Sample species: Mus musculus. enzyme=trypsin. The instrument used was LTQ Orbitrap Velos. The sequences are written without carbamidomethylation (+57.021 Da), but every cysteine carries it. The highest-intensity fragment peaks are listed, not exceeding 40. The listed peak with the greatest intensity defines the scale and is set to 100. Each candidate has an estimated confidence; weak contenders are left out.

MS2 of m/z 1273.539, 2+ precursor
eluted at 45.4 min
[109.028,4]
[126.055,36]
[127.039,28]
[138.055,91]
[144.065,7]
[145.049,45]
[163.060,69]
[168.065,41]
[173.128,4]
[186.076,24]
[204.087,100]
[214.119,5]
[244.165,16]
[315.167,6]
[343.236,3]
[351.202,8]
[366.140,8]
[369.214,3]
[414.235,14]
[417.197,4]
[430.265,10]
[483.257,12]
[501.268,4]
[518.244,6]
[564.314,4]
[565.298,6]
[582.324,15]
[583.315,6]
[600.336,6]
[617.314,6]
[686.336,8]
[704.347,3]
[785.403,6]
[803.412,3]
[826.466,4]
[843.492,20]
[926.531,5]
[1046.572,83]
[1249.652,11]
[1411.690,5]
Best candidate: TVN[+1702.5813]VSVPK
Estimated probability: 0.90
Modified residues: an N-glycan of composition HexNAc2Hex8 on N3 | Elemental formula: C101H172N12O62 | Calculated monoisotopic mass: 2545.0675 Da | Cleavages seen: 4 of 7 | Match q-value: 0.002 | Order not shown by the fragments: T1-N3, P7-K8
Peak assignments:
* 244.165 = y2
* 343.236 = y3
* 430.265 = y4
* 315.167 = b3
* 414.235 = b4
* 501.268 = b5
* 600.336 = b6
* 483.257 = b5-H2O
* 582.324 = b6-H2O
* 583.315 = b6-NH3
* 173.128 = a2
* 138.055 = HexNAc fragment
* 144.065 = HexNAc fragment
* 168.065 = HexNAc-2H2O
* 186.076 = HexNAc-H2O
* 204.087 = HexNAc
* 366.140 = HexHexNAc
* 843.492 = Y0
* 1046.572 = Y1
* 1249.652 = Y2
* 1411.690 = Y3
* 214.119 = internal VN